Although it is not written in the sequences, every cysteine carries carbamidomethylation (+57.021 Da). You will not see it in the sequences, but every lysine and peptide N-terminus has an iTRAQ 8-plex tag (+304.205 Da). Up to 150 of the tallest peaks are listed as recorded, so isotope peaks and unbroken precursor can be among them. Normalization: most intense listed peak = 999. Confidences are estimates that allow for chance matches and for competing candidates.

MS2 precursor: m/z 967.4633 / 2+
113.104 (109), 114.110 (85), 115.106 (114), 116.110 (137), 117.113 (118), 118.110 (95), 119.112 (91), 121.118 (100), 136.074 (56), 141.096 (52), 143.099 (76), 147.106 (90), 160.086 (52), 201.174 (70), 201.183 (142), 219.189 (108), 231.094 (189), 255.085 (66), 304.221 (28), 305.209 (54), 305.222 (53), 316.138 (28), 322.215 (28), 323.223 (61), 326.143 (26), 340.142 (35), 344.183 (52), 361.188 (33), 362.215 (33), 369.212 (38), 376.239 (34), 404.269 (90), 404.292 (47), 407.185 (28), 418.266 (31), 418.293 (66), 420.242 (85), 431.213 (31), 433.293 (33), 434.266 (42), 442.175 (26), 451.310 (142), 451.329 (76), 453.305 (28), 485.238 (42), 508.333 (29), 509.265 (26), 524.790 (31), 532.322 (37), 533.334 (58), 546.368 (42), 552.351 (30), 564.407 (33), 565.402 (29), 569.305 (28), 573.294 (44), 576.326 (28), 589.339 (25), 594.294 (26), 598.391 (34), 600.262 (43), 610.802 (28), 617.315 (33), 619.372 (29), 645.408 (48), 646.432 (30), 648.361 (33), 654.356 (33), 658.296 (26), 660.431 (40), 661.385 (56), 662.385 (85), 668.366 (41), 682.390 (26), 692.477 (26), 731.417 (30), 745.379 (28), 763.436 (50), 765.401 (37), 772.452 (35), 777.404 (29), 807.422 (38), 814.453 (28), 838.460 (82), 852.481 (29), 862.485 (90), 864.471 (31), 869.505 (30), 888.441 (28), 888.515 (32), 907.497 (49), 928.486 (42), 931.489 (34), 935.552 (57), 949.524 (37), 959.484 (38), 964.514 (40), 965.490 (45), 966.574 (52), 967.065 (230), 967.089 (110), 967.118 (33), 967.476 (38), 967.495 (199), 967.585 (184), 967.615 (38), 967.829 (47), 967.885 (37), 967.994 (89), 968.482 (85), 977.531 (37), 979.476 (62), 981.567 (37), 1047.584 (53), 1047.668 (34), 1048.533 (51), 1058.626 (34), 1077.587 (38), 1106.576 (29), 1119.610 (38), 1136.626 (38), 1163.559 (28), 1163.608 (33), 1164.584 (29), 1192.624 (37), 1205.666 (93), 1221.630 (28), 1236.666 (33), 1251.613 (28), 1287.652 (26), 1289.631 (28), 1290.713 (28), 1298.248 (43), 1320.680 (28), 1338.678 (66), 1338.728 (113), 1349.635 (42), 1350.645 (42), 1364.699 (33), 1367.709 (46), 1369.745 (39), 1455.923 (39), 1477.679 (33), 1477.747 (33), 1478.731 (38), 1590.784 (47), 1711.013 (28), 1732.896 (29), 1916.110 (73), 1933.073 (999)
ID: VETEVDADGEQILPD [probable, 90%]
Modified residues: only the fixed ones
Share of listed intensity explained: 18%
Bond coverage: 8 of 14
Protein match: T-complex protein 1 subunit gamma (Ahy_B09g097473, A0A444XPS3)
Position in protein: 543-557
Protein's organism: Arachis hypogaea
Precursor neutral mass: 1932.912 Da
Marked peaks:
  231.094 y2
  116.110 reporter ion
  117.113 reporter ion
  115.106 reporter ion
  113.104 reporter ion
  121.118 reporter ion
  118.110 reporter ion
  119.112 reporter ion
  862.485 b5
  114.110 reporter ion
  533.334 b2
  344.183 y3
  1048.533 b7
  1590.784 b12
  1349.635 b10
  1350.645 b10 isotope
  967.476 parent 2+
  959.484 b6-H2O
  1477.679 b11
  1163.559 b8

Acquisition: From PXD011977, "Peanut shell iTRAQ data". Organism(s): Arachis hypogaea. Conditions of this sample: run type: fraction series; material: shell; extract: high-pH reversed-phase peptide fraction; itraq channels: mixed treatment conditions. For digestion, trypsin was used. The instrument in this experiment was TripleTOF 5600.